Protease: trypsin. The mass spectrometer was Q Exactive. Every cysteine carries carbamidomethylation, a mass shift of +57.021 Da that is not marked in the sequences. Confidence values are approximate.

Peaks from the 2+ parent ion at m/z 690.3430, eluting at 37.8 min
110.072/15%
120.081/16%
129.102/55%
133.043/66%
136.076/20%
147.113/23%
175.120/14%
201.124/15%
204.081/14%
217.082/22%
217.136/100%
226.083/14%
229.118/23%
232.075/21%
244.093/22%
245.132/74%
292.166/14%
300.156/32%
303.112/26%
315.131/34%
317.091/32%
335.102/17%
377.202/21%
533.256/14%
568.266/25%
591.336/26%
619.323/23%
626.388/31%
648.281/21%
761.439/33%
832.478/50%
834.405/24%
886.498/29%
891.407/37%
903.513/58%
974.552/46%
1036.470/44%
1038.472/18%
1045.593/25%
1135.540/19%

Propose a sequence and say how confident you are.
SSCAAAAAVTLTEK, firm, 99%

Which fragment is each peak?
y1 = 147.113, y3 = 377.202, y5 = 591.336, y7 = 761.439, y8 = 832.478, y9 = 903.513, y10 = 974.552, y11 = 1045.593, b3 = 335.102, y1-H2O = 129.102, b3-H2O = 317.091, int CAA = 303.112, C(cam) immonium = 133.043

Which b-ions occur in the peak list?
b3.

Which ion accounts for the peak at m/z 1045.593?
The annotation at m/z 1045.593 is y11, which stands for the last 11 residues (AAAAAVTLTEK), charge 1+.

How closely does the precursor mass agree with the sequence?
By calculation the m/z is 690.3454, which means an error of -3.5 ppm.